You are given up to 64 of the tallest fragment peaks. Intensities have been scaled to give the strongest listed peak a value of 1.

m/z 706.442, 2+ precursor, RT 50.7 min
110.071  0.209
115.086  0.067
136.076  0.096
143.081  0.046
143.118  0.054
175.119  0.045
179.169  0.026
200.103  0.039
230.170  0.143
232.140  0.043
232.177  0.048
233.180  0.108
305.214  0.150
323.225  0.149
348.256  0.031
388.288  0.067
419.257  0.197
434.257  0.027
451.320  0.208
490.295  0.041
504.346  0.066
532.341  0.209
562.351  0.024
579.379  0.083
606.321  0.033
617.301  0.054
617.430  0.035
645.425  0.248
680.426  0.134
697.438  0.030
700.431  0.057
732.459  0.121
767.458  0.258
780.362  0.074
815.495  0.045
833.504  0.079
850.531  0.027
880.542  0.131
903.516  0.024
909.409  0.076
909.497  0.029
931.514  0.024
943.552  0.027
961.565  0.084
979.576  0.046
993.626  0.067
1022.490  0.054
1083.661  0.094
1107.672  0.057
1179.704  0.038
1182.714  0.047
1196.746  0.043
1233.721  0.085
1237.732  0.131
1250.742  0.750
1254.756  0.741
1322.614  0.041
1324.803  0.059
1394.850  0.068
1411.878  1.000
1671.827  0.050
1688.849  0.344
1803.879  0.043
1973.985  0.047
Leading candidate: [TMTpro]-NLLSTQK[TMTpro] (confidence 0.50); else [TMTpro]-NLISTQK[TMTpro] (confidence 0.50)
Leucine and isoleucine cannot be told apart here.
Precursor neutral mass: 1410.869 Da
Peak assignments, assuming the first:
- 305.21: tag ion
- 419.26: b1
- 451.32: y1
- 504.35: a2
- 532.34: b2
- 562.35: y2-NH3
- 579.38: y2
- 617.43: a3
- 645.43: b3
- 680.43: y3
- 697.44: parent-H2O++
- 732.46: b4
- 767.46: y4
- 815.50: b5-H2O
- 833.50: b5
- 880.54: y5
- 943.55: b6-H2O
- 961.57: b6
- 993.63: y6
- 1411.88: parent

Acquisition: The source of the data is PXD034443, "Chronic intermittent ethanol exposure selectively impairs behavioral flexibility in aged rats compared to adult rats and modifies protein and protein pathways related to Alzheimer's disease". Source species: Rattus norvegicus. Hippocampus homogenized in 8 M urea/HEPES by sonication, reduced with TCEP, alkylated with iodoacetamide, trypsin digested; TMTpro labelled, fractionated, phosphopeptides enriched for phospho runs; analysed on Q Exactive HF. Digestion protease: trypsin. Instrument = Q Exactive HF.